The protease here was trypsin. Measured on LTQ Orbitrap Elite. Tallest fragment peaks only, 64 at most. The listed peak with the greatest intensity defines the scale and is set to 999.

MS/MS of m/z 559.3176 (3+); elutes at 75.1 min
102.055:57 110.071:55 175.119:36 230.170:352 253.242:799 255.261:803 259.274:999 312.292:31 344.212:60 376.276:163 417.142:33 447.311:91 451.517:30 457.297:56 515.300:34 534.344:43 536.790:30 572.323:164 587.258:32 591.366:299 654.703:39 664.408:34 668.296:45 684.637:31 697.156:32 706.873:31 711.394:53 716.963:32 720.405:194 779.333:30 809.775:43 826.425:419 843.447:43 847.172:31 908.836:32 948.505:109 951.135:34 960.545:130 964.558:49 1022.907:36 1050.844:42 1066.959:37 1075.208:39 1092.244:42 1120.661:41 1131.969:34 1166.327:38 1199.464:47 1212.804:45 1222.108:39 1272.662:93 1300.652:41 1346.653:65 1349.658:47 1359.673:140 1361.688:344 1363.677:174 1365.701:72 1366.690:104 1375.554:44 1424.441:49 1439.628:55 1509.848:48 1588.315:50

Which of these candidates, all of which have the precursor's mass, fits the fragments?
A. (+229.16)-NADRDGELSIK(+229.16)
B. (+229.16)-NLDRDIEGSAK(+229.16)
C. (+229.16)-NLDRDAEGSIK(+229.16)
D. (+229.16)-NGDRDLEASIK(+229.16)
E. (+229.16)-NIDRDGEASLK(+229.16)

B; (+229.16)-NLDRDIEGSAK(+229.16). b and y ions that find a matching peak: 3 for A, 11 for B, 7 for C, 3 for D and 7 for E.

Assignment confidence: 0.99
Peaks accounted for:
| m/z | ion |
|---|---|
| 102.055 | E immonium |
| 230.170 | tag ion |
| 344.212 | b1 |
| 376.276 | y1 |
| 447.311 | y2 |
| 457.297 | b2 |
| 534.344 | y3 |
| 572.323 | b3 |
| 591.366 | y4 |
| 711.394 | b4-NH3 |
| 720.405 | y5 |
| 826.425 | b5-NH3 |
| 843.447 | b5 |
| 948.505 | y7 |
| 1300.652 | b10 |